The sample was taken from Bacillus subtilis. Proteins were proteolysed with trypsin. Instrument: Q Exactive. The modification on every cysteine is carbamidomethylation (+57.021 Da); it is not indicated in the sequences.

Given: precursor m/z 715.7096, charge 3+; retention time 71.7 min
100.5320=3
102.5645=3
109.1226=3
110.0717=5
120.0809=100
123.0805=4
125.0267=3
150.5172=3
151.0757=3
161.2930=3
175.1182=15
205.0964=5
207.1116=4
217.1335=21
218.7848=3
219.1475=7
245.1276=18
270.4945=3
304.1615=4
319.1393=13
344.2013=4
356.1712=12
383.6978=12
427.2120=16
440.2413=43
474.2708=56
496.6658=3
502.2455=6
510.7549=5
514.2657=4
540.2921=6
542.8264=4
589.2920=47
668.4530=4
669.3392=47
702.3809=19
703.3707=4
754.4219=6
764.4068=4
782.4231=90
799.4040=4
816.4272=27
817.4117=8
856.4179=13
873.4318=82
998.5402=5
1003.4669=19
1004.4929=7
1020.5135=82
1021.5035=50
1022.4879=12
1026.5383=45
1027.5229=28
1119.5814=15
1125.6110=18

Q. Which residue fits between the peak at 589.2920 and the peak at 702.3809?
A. Gap of 113.0889 observed, consistent with residue mass 113.0841 for leucine or isoleucine (L/I).

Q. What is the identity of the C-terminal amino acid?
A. Arginine, written R.

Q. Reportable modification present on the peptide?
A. No, there is none to report.

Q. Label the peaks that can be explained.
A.
| m/z | ion |
|---|---|
| 120.0809 | imm. F |
| 782.4231 | b7 |
| 873.4318 | y8 |
| 1020.5135 | y9 |
| 474.2708 | y4 |
| 669.3392 | b6 |
| 589.2920 | y5 |
| 1026.5383 | b9 |
| 440.2413 | b8(2+) |
| 816.4272 | y7 |
| 217.1335 | internal PF-CO |
| 1003.4669 | y9-NH3 |
| 702.3809 | y6 |
| 1125.6110 | b10 |
| 245.1276 | internal PF |
| 427.2120 | b4 |
| 175.1182 | y1 |
| 1119.5814 | y10 |
| 856.4179 | y8-NH3 |
| 319.1393 | internal FGN |
| 356.1712 | b3 |
| 540.2921 | b5 |
| 502.2455 | y9-NH3(2+) |
| 754.4219 | a7 |
| 205.0964 | internal FG |
| 510.7549 | y9(2+) |
| 110.0717 | imm. H |
| 764.4068 | b7-H2O |
| 799.4040 | y7-NH3 |
| 304.1615 | y2 |

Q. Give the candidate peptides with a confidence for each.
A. AFHALELPFVFGNLDGLER
Match probability: 0.99